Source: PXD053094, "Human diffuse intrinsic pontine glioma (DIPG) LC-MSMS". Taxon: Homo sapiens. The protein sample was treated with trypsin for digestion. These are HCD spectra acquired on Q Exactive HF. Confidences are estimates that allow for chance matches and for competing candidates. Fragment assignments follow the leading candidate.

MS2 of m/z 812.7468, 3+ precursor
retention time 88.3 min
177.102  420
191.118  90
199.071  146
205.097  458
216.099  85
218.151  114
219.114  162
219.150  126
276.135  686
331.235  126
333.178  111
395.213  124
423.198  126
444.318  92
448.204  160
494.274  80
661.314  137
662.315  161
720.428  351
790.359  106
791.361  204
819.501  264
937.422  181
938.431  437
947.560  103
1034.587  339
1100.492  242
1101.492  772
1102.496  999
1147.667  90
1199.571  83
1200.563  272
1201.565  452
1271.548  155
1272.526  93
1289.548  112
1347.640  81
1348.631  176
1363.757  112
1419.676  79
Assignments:
- y6, 720.428
- y9, 1034.587
- y7, 819.501
- b11-H2O, 1271.548
- b2-H2O, 199.071
- y3, 331.235
- b11, 1289.548
- y12, 1363.757
- y8, 947.560
- b11-NH3, 1272.526
- y4, 444.318
- y10, 1147.667
Candidates, best first:
1. ESEEENLNKSEISQVFEIALK [90%]
Calculated mass: 2435.2068 Da | Intensity explained: 22% | Bond coverage: 8 of 20 | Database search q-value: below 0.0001 | Source protein: Double-stranded RNA-binding protein Staufen homolog 1 (STAU1, O95793) | Observed mass: 2435.219 Da | Residues whose order the peaks leave open: E1-K9, S10-E11, F16-E17, A19-K21